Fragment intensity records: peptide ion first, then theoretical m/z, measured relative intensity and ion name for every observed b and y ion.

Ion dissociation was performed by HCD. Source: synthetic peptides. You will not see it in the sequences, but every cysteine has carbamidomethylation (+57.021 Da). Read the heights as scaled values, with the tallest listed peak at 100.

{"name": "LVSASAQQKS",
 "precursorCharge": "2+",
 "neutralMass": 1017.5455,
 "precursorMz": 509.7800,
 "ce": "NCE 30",
 "moz": [806.400, 213.160, 648.331, 719.368, 905.469, 300.192, 561.299, 234.145, 362.203, 490.262, 403.704],
 "I": [100, 32, 17, 10, 8, 5, 5, 4, 4, 3, 2],
 "ion": ["y(8)+", "b(2)+", "y(6)+", "y(7)+", "y(9)+", "b(3)+", "y(5)+", "y(2)+", "y(3)+", "y(4)+", "y(8)++"]}

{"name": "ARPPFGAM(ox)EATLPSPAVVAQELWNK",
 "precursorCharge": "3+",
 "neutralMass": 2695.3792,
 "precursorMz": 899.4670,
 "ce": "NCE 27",
 "moz": [1438.769, 1258.625, 719.888, 627.846, 629.816, 573.274, 1254.684, 987.526, 888.457, 1145.541, 522.750, 1442.710, 447.235, 487.232, 776.430, 817.420, 855.438, 228.146, 261.156, 1086.594, 147.113, 689.362, 721.858, 805.903, 904.972, 1044.493, 1341.716, 560.319, 671.362, 678.342, 569.319],
 "I": [100, 90, 82, 56, 54, 46, 36, 33, 31, 23, 18, 15, 13, 13, 13, 13, 13, 10, 10, 10, 8, 8, 8, 8, 8, 8, 8, 5, 5, 5, 3],
 "ion": ["y(13)+", "b(12)+", "y(13)++", "y(11)++", "b(12)++", "b(11)++", "y(11)+", "y(8)+", "y(7)+", "b(11)+", "b(10)++", "b(14)+", "y(3)+", "b(9)++", "y(14)++", "y(6)+", "b(17)++", "b(2)+", "y(2)+", "y(9)+", "y(1)+", "y(5)+", "b(14)++", "b(16)++", "b(18)++", "b(10)+", "y(12)+", "y(4)+", "y(12)++", "b(13)++", "b(5)+"]}

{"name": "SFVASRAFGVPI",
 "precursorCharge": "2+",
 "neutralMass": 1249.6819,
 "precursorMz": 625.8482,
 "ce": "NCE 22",
 "moz": [229.155, 1022.542, 235.108, 917.520, 334.176, 866.452, 923.473, 1016.589, 511.775, 560.301, 846.483, 462.240],
 "I": [100, 64, 5, 4, 3, 3, 3, 3, 2, 2, 2, 1],
 "ion": ["y(2)+", "b(10)+", "b(2)+", "y(9)+", "b(3)+", "b(8)+", "b(9)+", "y(10)+", "b(10)++", "b(11)++", "y(8)+", "b(9)++"]}

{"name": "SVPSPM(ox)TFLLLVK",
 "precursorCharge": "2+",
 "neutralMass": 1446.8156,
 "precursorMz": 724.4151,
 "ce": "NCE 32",
 "moz": [539.322, 631.365, 1077.638, 582.839, 833.549, 147.113, 1261.722, 187.108, 246.181, 732.502, 980.585, 1164.670, 359.265, 472.349, 585.433],
 "I": [100, 26, 13, 9, 9, 8, 6, 5, 5, 4, 4, 4, 3, 2, 2],
 "ion": ["y(9)++", "y(11)++", "y(9)+", "y(10)++", "y(7)+", "y(1)+", "y(11)+", "b(2)+", "y(2)+", "y(6)+", "y(8)+", "y(10)+", "y(3)+", "y(4)+", "y(5)+"]}

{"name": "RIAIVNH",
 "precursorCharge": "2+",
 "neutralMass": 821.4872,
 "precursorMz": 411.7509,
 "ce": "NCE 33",
 "moz": [156.077, 667.425, 454.314, 553.382, 270.120, 341.230, 270.192, 369.188],
 "I": [100, 59, 41, 38, 15, 12, 4, 3],
 "ion": ["y(1)+", "b(6)+", "b(4)+", "b(5)+", "y(2)+", "b(3)+", "b(2)+", "y(3)+"]}

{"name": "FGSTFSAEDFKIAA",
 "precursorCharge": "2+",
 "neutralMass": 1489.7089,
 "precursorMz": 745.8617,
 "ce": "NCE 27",
 "moz": [951.478, 1098.547, 161.092, 205.097, 864.446, 793.409, 292.129, 1217.547, 664.366, 402.271, 701.338, 549.340, 1330.631, 393.177, 665.819, 1089.452, 274.176, 609.277, 942.384, 540.245, 1199.594, 627.277, 1286.626, 1343.648],
 "I": [100, 59, 56, 50, 49, 39, 38, 34, 29, 28, 26, 23, 23, 20, 20, 20, 18, 17, 15, 13, 13, 12, 11, 11],
 "ion": ["y(9)+", "y(10)+", "y(2)+", "b(2)+", "y(8)+", "y(7)+", "b(3)+", "b(11)+", "y(6)+", "y(4)+", "b(13)++", "y(5)+", "b(12)+", "b(4)+", "b(12)++", "b(10)+", "y(3)+", "b(11)++", "b(9)+", "b(5)+", "y(11)+", "b(6)+", "y(12)+", "y(13)+"]}

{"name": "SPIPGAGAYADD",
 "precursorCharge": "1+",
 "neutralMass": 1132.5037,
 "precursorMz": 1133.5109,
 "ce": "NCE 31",
 "moz": [836.342, 651.346, 185.092, 298.176, 523.287, 949.426, 814.409, 452.250, 483.172, 580.309, 611.231, 682.268, 739.289, 885.446],
 "I": [100, 6, 5, 5, 5, 5, 4, 2, 2, 2, 2, 2, 2, 2],
 "ion": ["y(9)+", "b(8)+", "b(2)+", "b(3)+", "b(6)+", "y(10)+", "b(9)+", "b(5)+", "y(4)+", "b(7)+", "y(6)+", "y(7)+", "y(8)+", "b(10)+"]}